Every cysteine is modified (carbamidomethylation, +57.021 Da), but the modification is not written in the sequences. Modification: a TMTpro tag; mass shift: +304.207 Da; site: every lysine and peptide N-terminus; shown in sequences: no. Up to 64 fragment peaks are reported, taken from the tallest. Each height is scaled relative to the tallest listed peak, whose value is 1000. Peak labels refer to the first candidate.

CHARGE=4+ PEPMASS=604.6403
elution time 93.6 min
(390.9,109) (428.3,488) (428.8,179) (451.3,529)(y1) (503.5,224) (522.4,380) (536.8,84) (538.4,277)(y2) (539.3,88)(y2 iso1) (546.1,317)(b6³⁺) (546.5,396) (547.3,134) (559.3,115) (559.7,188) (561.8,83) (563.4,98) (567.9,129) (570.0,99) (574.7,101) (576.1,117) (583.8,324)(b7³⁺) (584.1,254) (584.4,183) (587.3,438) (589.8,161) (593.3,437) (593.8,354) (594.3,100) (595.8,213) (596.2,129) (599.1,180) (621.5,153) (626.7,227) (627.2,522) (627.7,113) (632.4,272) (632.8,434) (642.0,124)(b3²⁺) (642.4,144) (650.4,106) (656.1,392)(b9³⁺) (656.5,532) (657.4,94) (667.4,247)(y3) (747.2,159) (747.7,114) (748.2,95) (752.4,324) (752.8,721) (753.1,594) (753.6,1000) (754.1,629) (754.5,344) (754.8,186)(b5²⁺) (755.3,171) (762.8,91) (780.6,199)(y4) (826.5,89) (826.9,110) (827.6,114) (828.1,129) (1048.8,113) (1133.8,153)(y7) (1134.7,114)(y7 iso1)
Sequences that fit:
* KKIPQQLESK (95%)
Chemical formula: C85[13C]28H195N19[15N]8O28
Monoisotopic mass: 2414.5367 Da
Backbone bonds with an ion: 6 of 9
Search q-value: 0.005
From protein: Eukaryotic translation initiation factor 5B (EIF5B, O60841)
Residues: 452-461
Species: Homo sapiens
Residues the ladder does not order: K1-I3, P4-Q5

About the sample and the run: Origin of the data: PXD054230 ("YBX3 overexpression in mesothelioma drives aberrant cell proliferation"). The sample derives from Homo sapiens. Experimental condition: material: cultured cells; extract: OOPS interface (RNA-bound proteins); mixed conditions: mesothelioma patient-derived cell lines 7T, 8T, 13T and healthy primary control cells. Enzymatic digestion was performed using trypsin. The instrument was Orbitrap Fusion Lumos, and the fragmentation method was CID. Fragments were measured at unit resolution, so match them within 0.5 m/z.